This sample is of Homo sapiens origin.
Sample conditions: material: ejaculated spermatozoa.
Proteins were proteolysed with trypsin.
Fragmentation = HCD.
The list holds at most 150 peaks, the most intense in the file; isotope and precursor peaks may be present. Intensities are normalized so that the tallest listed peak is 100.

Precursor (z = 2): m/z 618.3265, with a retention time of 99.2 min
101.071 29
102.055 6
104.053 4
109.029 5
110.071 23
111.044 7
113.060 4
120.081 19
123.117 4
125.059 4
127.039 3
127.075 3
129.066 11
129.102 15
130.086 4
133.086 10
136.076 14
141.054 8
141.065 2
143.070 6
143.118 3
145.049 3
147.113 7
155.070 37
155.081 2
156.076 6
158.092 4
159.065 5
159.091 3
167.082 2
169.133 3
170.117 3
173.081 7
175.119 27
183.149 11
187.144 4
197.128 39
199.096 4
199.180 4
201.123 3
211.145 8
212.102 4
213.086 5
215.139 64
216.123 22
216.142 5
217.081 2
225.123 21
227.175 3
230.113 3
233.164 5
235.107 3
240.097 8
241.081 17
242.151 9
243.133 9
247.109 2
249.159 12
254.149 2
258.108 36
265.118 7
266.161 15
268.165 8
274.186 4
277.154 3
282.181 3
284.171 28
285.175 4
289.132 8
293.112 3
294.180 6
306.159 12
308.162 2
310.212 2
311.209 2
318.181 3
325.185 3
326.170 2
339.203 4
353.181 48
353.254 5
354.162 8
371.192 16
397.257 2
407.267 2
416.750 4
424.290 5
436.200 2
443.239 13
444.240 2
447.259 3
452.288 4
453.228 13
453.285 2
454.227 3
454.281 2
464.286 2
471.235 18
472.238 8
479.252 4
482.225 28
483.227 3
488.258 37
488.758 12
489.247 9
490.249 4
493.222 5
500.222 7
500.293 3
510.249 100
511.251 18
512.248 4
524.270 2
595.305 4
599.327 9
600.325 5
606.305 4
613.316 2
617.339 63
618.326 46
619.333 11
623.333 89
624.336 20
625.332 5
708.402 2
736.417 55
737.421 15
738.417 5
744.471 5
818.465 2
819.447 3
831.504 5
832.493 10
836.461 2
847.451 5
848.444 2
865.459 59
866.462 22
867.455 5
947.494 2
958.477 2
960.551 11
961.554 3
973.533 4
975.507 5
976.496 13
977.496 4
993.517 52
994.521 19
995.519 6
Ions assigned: 175.119 (y1 +R), 306.159 (y2 +M), 453.228 (y3 +F), 510.249 (y4 +G), 623.333 (y5 +L), 736.417 (y6 +L), 865.459 (y7 +E), 993.517 (y8 +Q), 243.133 (b2 +EI), 371.192 (b3 +Q), 613.316 (b5 +EL), 158.092 (y1-NH3), 289.132 (y2-NH3), 436.200 (y3-NH3), 493.222 (y4-NH3), 606.305 (y5-NH3), 847.451 (y7-H2O), 975.507 (y8-H2O), 976.496 (y8-NH3), 488.258 (y8-H2O++), 225.123 (b2-H2O), 353.181 (b3-H2O), 354.162 (b3-NH3), 482.225 (b4-H2O), 595.305 (b5-H2O), 102.055 (a1), 215.139 (a2), 618.326 (parent++), 199.180 (LL-CO internal), 227.175 (LL internal), 230.113 (QE-CO internal), 240.097 (QE-H2O internal), 242.151 (IQ internal), 258.108 (QE internal), 318.181 (LGF internal), 101.071 (immonium Q), 104.053 (immonium M), 120.081 (immonium F), 216.142 (a2 isotope), 483.227 (b4-H2O isotope), 488.758 (y8-H2O++ isotope), 511.251 (y4 isotope), 624.336 (y5 isotope), 737.421 (y6 isotope), 866.462 (y7 isotope), 977.496 (y8-NH3 isotope), 994.521 (y8 isotope), 995.519 (y8 2nd isotope)
Top hit: EIQELLGFMR
Match confidence: very high, 99%
Modified residues: none
Monoisotopic mass: 1234.6380 Da
Precursor mass error: +0.4 ppm
Intensity explained: 58%
Bond coverage: 8 of 9
Source protein: Cilia- and flagella-associated protein 54 (CFAP54, Q96N23)
Precursor neutral mass: 1234.638 Da